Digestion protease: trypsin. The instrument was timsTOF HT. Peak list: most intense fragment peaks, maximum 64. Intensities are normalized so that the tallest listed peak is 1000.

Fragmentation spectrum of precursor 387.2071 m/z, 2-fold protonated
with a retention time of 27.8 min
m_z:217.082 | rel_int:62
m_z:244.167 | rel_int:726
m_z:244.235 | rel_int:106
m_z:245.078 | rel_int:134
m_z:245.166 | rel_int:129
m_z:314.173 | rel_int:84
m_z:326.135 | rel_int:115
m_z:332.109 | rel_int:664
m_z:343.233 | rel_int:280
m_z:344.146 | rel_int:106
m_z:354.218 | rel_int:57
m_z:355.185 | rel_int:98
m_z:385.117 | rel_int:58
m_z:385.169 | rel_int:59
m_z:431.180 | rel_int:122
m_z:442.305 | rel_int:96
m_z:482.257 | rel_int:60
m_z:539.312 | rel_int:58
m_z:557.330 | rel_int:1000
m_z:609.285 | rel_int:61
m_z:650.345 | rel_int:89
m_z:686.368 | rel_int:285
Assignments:
  244.167 y2 +PK
  343.233 y3 +V
  442.305 y4 +V
  557.330 y5 +D
  686.368 y6 +E
  217.082 b2 +SE
  332.109 b3 +D
  431.180 b4 +V
  539.312 y5-H2O
  609.285 b6-H2O
  245.078 int ED
  314.173 int DVV
  326.135 int EDV-H2O
  344.146 int EDV
Potential peptides:
1. SEDVVPK (99%)
Formula: C33H56N8O13
Theoretical neutral mass: 772.3967 Da
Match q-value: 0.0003
Precursor neutral mass: 772.400 Da
Order taken from the database: P6-K7